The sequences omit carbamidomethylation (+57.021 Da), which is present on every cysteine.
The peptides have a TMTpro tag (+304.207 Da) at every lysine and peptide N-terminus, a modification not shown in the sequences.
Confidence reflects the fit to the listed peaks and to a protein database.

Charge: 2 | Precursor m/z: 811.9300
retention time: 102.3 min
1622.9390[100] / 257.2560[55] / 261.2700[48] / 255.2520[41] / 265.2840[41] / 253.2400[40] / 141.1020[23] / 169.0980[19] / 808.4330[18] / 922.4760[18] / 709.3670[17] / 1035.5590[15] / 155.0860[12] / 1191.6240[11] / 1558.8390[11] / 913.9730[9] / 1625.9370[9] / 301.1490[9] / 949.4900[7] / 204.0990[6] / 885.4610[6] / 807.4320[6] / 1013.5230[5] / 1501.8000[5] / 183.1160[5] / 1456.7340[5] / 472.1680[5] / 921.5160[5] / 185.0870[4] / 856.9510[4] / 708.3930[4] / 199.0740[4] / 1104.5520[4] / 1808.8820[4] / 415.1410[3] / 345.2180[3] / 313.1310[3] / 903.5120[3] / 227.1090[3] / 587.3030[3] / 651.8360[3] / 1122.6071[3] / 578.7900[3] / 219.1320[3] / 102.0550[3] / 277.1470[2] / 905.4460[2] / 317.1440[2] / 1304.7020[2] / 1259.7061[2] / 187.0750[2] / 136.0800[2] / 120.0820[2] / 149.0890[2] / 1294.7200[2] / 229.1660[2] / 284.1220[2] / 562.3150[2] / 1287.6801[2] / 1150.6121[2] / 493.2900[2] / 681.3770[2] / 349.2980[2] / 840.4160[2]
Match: TSSEVNLSSLPAN
Confidence: firm, 99%
Alternatives: none close
Elemental formula: C62[13C]7H116N16[15N]2O26
Monoisotopic mass: 1621.8484 Da
Precursor mass error: -1.8 ppm
Source protein: Dickkopf-related protein 3 (Dkk3, G3HWE7)
Species: Cricetulus griseus
Termini: one end was not made by the enzyme
Residues whose order the peaks leave open: T1-S2, S3-E4, S8-L10, A12-N13
Annotated peaks: 808.4330 [b5]; 922.4760 [b6]; 709.3670 [b4]; 1035.5590 [b7]; 1191.6240 [b9-H2O]; 301.1490 [y3]; 204.0990 [y2]; 102.0550 [imm(E)]; 905.4460 [b6-NH3]; 1304.7020 [b10-H2O]; 284.1220 [y3-NH3]; 562.3150 [b3-H2O]; 493.2900 [b2]

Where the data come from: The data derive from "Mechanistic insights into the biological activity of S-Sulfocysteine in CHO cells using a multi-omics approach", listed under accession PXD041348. The sample is from Cricetulus griseus. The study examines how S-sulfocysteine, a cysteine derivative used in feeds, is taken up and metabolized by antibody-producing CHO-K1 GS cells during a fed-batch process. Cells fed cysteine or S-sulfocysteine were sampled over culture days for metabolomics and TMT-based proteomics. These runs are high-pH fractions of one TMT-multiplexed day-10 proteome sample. Conditions of this sample: run type: fraction series; strain: CHO-K1 GS; material: cells; extract: tryptic peptides, high pH reversed-phase fraction; fraction: fraction 2. For digestion, trypsin was used. The instrument was timsTOF Pro.